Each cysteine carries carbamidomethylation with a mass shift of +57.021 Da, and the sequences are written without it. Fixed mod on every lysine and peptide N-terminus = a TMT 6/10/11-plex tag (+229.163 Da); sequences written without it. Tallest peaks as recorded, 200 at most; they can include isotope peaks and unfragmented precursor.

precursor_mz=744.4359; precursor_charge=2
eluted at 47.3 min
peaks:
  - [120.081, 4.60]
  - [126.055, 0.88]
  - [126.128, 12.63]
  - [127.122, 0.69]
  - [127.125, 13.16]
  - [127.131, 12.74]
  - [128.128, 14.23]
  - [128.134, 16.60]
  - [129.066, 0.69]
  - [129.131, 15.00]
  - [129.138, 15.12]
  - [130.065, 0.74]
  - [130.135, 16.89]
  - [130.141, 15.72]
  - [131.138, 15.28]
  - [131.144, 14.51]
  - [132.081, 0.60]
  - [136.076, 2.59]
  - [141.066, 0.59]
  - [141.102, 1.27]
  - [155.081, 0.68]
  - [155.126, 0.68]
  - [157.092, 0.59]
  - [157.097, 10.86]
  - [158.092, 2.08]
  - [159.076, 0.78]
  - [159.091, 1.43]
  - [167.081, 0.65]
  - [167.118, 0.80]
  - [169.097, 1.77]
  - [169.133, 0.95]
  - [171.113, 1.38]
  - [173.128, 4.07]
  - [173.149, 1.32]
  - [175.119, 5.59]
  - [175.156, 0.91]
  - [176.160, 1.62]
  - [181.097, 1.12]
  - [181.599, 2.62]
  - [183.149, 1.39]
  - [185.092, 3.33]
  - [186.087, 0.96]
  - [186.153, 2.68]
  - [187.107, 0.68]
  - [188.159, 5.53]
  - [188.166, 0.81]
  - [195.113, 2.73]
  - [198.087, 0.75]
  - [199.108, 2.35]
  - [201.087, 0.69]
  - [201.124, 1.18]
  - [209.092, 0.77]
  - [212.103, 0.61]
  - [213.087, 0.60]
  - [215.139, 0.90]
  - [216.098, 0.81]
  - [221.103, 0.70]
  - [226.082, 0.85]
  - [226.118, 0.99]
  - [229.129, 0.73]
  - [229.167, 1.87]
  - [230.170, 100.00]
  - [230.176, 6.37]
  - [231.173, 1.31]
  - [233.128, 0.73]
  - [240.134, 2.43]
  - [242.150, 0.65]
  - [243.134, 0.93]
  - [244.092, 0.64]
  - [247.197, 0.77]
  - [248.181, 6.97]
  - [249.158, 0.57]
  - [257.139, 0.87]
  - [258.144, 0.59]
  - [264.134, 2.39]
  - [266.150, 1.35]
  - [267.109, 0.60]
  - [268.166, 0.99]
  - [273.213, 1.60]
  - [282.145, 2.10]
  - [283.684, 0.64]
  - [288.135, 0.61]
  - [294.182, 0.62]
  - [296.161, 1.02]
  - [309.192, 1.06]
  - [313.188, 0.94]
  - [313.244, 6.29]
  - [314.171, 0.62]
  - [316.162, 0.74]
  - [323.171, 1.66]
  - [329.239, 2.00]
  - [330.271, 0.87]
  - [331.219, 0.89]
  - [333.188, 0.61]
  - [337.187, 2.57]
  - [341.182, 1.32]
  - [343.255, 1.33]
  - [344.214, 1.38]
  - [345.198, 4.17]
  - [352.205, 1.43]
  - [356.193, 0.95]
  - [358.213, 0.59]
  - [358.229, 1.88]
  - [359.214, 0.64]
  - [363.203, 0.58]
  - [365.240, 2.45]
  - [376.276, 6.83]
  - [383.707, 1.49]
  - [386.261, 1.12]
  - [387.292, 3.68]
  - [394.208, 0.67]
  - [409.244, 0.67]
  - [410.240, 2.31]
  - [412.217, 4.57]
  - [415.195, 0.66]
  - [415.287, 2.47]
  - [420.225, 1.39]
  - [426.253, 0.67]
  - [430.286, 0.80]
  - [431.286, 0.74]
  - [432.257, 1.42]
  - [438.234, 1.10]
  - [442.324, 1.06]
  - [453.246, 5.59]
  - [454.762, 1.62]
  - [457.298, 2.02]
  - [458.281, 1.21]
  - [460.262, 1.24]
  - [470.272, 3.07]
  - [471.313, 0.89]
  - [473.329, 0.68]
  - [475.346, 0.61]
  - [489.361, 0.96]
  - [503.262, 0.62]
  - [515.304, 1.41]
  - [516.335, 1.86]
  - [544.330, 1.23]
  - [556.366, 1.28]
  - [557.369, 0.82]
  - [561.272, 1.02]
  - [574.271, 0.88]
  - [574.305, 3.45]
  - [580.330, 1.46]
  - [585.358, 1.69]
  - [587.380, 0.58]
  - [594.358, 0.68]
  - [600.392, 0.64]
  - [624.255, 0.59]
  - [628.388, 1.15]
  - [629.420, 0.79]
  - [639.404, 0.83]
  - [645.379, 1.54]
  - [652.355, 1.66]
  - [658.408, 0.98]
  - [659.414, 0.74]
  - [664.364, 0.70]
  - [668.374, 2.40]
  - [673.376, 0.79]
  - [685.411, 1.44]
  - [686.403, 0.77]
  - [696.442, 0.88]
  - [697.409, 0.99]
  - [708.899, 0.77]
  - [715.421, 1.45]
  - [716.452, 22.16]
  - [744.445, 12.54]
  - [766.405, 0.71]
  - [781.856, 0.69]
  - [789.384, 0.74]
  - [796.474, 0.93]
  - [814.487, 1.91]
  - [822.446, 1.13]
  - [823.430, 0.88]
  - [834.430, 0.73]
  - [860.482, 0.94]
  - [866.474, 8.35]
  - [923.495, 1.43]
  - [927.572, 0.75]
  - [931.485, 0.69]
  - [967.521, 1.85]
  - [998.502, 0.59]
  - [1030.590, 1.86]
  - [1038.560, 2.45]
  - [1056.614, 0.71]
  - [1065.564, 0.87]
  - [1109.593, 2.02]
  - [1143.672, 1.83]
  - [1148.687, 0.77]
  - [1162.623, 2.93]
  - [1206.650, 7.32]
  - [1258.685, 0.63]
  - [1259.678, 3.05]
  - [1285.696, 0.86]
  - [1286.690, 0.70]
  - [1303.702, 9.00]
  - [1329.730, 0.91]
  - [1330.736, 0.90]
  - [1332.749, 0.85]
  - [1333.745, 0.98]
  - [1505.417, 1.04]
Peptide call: DLGLSVLEVSAR
P(correct): 90%
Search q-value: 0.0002
Observed mass: 1486.857 Da
Order not fixed by the main ion series: S10-A11
Annotated peaks: 126.128 = reporter | 127.122 = reporter | 127.125 = reporter | 127.131 = reporter | 128.128 = reporter | 128.134 = reporter | 129.131 = reporter | 129.138 = reporter | 130.135 = reporter | 130.141 = reporter | 131.138 = reporter | 131.144 = reporter | 158.092 = y1-NH3 | 175.119 = y1 | 229.129 = y2-NH3 | 230.170 = tag ion | 231.173 = tag ion 13C | 316.162 = y3-NH3 | 333.188 = y3 | 345.198 = b1 | 430.286 = a2 | 432.257 = y4 | 458.281 = b2 | 515.304 = b3 | 600.392 = a4 | 628.388 = b4 | 697.409 = b5-H2O | 715.421 = b5 | 796.474 = b6-H2O | 814.487 = b6 | 860.482 = y8 | 927.572 = b7 | 1030.590 = y10 | 1056.614 = b8 | 1143.672 = y11

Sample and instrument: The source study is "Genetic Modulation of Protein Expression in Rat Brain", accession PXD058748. Sample from Rattus norvegicus. The sample: material: whole brain. Protease: trypsin. Mass spectrometer: Orbitrap Fusion. Fragmentation method: HCD.